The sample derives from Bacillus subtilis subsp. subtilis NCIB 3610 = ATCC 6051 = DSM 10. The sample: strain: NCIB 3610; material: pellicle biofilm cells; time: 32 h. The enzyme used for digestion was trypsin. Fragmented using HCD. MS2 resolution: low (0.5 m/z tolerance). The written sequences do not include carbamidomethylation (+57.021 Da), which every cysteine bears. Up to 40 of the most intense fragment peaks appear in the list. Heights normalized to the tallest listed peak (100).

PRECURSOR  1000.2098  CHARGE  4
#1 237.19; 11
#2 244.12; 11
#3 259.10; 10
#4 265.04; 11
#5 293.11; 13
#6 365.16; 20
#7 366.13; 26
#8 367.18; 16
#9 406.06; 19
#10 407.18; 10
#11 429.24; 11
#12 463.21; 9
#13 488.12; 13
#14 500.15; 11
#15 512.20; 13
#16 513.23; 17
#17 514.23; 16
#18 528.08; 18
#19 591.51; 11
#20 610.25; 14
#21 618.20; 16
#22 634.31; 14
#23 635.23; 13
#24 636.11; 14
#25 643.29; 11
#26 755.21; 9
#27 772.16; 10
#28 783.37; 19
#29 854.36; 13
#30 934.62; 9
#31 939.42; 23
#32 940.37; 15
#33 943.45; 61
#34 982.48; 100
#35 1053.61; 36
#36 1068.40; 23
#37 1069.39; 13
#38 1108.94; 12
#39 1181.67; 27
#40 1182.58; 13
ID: GICSM[Oxidation]HGASYEYTYEQGYPAVVNHPAETNHLVSTAK (60%)
Observed mass: 3996.810 Da
Labelled peaks: 943.45 [y18²⁺ or b25³⁺], 1181.67 [y22²⁺], 406.06 [y4], 618.20 [y6], 634.31 [y12²⁺], 755.21 [y7]